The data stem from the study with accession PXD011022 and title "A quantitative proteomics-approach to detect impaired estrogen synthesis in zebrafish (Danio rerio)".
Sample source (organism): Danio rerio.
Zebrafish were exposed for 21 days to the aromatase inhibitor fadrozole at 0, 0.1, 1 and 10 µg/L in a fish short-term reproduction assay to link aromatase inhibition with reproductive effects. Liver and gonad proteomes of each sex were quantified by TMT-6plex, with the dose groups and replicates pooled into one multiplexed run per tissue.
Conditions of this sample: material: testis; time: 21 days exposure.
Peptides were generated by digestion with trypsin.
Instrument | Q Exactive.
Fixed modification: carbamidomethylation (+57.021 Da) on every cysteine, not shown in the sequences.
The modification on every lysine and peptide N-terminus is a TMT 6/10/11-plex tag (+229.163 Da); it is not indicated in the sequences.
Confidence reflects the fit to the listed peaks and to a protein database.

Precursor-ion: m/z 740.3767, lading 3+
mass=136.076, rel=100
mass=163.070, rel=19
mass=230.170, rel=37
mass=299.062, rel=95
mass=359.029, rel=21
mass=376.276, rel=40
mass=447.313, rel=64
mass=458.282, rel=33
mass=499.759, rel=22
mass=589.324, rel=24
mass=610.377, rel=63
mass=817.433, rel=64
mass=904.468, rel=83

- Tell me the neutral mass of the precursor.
  It is 2218.108 Da, since (m/z − 1.00728) × 3 gives that value.

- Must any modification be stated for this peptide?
  No, there is none to report.

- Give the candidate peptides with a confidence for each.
  * LDMLDSYIDENAYAK | 0.99

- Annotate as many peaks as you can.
  376.276 y1, 447.313 y2, 610.377 y3, 458.282 b2, 589.324 b3, 817.433 b5, 904.468 b6, 136.076 immonium Y, 230.170 intact tag

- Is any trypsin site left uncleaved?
  No missed sites.

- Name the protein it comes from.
  26S proteasome non-ATPase regulatory subunit 2 (psmd2, Q6PHK7), residues 204 to 218.